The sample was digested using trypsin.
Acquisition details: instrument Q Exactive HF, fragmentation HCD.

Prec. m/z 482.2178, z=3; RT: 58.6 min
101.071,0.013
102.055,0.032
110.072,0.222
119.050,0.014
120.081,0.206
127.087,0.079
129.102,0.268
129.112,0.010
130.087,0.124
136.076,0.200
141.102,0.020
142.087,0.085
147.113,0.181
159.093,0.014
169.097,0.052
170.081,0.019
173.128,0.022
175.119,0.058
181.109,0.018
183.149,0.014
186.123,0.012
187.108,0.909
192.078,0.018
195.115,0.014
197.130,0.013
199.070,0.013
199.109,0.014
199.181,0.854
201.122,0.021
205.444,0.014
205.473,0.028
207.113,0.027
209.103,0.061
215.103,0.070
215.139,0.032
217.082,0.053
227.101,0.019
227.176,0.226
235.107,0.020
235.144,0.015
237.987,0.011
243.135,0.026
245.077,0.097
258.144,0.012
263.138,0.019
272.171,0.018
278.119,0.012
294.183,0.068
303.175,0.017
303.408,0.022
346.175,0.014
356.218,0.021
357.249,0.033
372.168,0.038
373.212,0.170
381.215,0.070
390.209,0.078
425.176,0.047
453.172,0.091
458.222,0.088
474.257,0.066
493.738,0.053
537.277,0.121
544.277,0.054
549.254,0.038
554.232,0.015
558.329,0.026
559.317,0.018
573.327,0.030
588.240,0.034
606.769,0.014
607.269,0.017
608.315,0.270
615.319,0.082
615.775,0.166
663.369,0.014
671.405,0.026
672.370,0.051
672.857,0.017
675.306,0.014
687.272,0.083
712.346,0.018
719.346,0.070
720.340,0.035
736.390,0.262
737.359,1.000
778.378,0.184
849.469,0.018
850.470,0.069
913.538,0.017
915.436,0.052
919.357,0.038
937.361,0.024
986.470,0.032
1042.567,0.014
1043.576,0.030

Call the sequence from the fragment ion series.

Precursor m/z = 482.2178, charge = 3+, neutral mass = 1443.632 Da.

y-ion series, C-terminus onward, starting at 19.018 (water plus a proton):
y1 147.113: +128.095 = K
y2 294.183: +147.070 = F
y3 381.215: +87.032 = S
y4 544.277: +163.062 = Y
y5 615.319: +71.042 = A
y6 778.378: +163.059 = Y
y7 915.436: +137.058 = H
y8 986.470: +71.034 = A
Remaining mass between the last y ion and MH+: 458.17 = residues not identified by this step

So far the sequence reads <458.17>AHYAYSFK, with masses in place of the unread parts.

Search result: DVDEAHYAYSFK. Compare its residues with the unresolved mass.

- DVDE: calculated 458.165, observed 458.17
Calculated mass 1443.631 Da; observed 1443.632 Da.

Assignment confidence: very strong, 99%
Ion assignments:
102.055,immonium E
110.072,immonium H
120.081,immonium F
129.102,y1-H2O
130.087,y1-NH3
136.076,immonium Y
147.113,y1
187.108,a2
215.103,b2
294.183,y2
372.168,int. AHY
381.215,y3
453.172,int. DEAH
458.222,y7^2
493.738,y8^2
544.277,y4
549.254,y9-H2O^2
606.769,y10-H2O^2
607.269,y10-NH3^2
615.319,y5
615.775,y10^2
778.378,y6
915.436,y7
986.470,y8